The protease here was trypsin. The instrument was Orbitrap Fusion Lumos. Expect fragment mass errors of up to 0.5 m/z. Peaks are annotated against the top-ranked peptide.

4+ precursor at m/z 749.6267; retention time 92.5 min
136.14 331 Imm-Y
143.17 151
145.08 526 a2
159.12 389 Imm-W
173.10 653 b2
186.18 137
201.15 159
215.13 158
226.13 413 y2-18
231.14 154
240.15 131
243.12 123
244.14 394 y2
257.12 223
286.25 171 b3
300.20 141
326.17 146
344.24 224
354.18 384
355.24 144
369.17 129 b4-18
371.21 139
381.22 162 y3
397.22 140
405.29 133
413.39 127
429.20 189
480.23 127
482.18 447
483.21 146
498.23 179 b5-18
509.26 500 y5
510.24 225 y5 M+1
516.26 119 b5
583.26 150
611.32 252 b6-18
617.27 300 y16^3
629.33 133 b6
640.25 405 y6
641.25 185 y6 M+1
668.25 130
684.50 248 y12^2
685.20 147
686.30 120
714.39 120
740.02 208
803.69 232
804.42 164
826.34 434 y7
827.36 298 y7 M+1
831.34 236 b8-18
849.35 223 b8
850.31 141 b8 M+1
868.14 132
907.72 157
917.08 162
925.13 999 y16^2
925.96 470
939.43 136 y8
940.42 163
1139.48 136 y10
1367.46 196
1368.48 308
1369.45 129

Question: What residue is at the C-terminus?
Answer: K, that is, lysine.

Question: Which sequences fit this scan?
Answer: TALTELYGIANPQQQPMAELWMGAHPK (confidence 99%)

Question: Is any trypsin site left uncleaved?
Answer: The peptide contains none.